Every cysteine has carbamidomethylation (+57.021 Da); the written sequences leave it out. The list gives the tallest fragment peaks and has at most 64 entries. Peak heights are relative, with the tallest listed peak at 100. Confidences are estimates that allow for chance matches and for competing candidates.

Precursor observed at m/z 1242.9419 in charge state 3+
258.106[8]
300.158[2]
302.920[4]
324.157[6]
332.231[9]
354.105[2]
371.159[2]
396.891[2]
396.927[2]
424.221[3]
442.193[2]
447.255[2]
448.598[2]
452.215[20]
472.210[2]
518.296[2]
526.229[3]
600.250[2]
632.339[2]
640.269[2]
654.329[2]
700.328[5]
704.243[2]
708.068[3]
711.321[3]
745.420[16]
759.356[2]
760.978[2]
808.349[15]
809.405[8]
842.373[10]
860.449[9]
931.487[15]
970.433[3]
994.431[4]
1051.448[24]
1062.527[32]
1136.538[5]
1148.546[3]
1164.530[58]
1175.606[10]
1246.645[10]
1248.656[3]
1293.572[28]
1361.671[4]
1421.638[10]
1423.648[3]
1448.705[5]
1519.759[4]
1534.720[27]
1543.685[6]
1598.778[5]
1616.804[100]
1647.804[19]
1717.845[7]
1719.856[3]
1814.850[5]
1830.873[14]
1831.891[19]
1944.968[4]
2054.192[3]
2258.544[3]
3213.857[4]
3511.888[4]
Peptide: FTPPEQPSGDWGIEQLINTPASDAIMADLNADGKK, 99%
Chemical formula: C163H252N42O56S
Calculated monoisotopic mass: 3725.7883 Da
Precursor error: +4.2 ppm
Intensity explained: 50%
Cleavages seen: 18 of 34
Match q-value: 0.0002
Protein match: FG-GAP repeat protein (FUT82_11210, A0A0B7GQC8)
Position in protein: 203-237
Measured neutral mass: 3725.804 Da
Residues whose order the peaks leave open: F1-Q6, P7-L16, G33-K35
Assignments:
- 300.158: int GIE
- 324.157: int PPE
- 332.231: y3
- 371.159: int PASD
- 442.193: int EQPS
- 447.255: y4
- 452.215: int PPEQ
- 518.296: y5
- 632.339: y6
- 700.328: b6
- 745.420: y7
- 860.449: y8
- 931.487: y9
- 1062.527: y10
- 1175.606: y11
- 1246.645: y12
- 1361.671: y13
- 1448.705: y14
- 1519.759: y15
- 1598.778: y16-H2O
- 1616.804: y16
- 1717.845: y17
- 1814.850: y18-NH3
- 1831.891: y18
- 1944.968: y19

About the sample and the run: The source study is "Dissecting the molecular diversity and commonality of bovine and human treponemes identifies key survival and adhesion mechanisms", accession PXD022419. Experimental condition: organism: Treponema phagedenis; material: cell pellet. Protease used: trypsin. Recorded on Q Exactive.